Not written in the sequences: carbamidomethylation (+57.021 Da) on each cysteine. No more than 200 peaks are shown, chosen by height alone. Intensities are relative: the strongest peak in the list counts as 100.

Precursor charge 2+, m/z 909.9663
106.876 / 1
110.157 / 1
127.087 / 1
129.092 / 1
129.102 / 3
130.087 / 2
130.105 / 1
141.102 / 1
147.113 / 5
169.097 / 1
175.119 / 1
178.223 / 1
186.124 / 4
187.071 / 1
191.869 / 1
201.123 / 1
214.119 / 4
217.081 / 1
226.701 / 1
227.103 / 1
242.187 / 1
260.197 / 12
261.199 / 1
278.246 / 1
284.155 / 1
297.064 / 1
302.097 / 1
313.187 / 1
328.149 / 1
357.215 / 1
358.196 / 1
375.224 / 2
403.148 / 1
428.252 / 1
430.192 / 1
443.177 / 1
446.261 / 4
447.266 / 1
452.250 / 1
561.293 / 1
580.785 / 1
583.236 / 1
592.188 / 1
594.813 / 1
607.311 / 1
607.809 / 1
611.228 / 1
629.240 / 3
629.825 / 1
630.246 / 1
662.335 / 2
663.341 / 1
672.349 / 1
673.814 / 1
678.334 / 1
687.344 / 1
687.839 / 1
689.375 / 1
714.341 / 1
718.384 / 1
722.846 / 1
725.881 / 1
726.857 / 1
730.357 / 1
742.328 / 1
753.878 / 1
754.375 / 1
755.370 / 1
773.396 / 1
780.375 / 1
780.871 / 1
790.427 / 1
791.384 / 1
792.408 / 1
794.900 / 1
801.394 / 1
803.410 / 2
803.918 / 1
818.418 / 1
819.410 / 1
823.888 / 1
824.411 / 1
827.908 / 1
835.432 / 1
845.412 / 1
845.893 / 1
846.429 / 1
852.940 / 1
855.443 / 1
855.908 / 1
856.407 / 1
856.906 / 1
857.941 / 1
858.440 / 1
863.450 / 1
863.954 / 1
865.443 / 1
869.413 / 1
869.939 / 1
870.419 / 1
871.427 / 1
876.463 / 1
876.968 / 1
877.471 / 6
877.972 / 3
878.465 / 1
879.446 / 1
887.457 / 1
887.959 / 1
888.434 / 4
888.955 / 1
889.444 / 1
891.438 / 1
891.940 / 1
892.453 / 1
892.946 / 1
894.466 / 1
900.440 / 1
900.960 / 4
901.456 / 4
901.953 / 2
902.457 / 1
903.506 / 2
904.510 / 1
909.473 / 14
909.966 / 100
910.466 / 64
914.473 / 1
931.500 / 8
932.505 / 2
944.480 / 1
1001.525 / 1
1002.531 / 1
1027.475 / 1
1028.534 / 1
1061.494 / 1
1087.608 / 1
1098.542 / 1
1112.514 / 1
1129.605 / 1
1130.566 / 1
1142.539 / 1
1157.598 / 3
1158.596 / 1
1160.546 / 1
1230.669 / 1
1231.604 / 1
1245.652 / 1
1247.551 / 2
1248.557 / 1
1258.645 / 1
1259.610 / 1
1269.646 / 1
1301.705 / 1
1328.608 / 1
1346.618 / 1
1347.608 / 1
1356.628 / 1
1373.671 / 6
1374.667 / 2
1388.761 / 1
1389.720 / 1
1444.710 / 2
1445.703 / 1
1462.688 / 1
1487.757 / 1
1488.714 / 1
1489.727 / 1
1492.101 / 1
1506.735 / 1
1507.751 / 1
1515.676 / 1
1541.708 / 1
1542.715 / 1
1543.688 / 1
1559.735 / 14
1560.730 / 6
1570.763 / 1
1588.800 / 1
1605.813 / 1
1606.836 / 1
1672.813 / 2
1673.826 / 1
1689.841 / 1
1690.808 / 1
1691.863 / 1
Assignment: NVVGYRELPETDADLK - firm
Modifications: none
Theoretical neutral mass: 1817.9159 Da
Precursor error: +1.2 ppm
Matched intensity: 85%
Bonds covered: 13 of 15
Observed mass: 1817.918 Da
Order taken from the database: G4-R6
Annotated peaks: 129.102 is y1-H2O | 130.087 is y1-NH3 | 130.105 is y1-H2O iso1 | 147.113 is y1 | 186.124 is a2 | 187.071 is DA internal | 214.119 is b2 | 217.081 is TD internal | 227.103 is PE internal | 242.187 is y2-H2O | 260.197 is y2 | 261.199 is y2 iso1 | 302.097 is DAD internal | 313.187 is b3 | 328.149 is PET internal | 357.215 is y3-H2O | 358.196 is y3-NH3 | 375.224 is y3 | 403.148 is TDAD internal | 428.252 is y4-H2O | 443.177 is PETD internal | 446.261 is y4 | 447.266 is y4 iso1 | 561.293 is y5 | 629.240 is PETDAD internal | 629.825 is b11++ | 630.246 is PETDAD internal iso1 | 662.335 is y6 | 663.341 is y6 iso1 | 672.349 is b6-NH3 | 678.334 is b12-H2O++ | 687.344 is b12++ | 687.839 is b12++ iso1 | 689.375 is b6 | 714.341 is b13-NH3++ | 753.878 is y13++ | 754.375 is y13++ iso1 | 780.375 is b14++ | 780.871 is b14++ iso1 | 790.427 is a7 | 791.384 is y7 | 794.900 is y14-NH3++ | 801.394 is b7-NH3 | 803.410 is y14++ | 803.918 is y14++ iso1 | 818.418 is b7 | 827.908 is b15-H2O++ | 852.940 is y15++ | 870.419 is y8-H2O | 871.427 is y8-H2O iso1 | 888.434 is y8 | 889.444 is y8 iso1 | 900.960 is precursor-H2O++ | 901.456 is precursor-H2O++ iso1 | 901.953 is precursor-H2O++ iso2 | 902.457 is precursor-H2O++ iso3 | 903.506 is a8 | 904.510 is a8 iso1 | 909.966 is precursor++ | 910.466 is precursor++ iso1 | 914.473 is b8-NH3 | 931.500 is b8 | 932.505 is b8 iso1 | 1001.525 is y9 | 1002.531 is y9 iso1 | 1129.605 is a10 | 1130.566 is y10 | 1157.598 is b10 | 1158.596 is b10 iso1 | 1258.645 is b11 | 1269.646 is y11-NH3 | 1373.671 is b12 | 1374.667 is b12 iso1 | 1444.710 is b13 | 1445.703 is b13 iso1 | 1489.727 is y13-NH3 | 1506.735 is y13 | 1507.751 is y13 iso1 | 1541.708 is b14-H2O | 1542.715 is b14-NH3 | 1559.735 is b14 | 1560.730 is b14 iso1 | 1588.800 is y14-NH3 | 1605.813 is y14 | 1672.813 is b15 | 1673.826 is b15 iso1

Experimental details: Sample details: run type: standard. Ions fragmented via HCD. These are synthetic peptides, not a digest.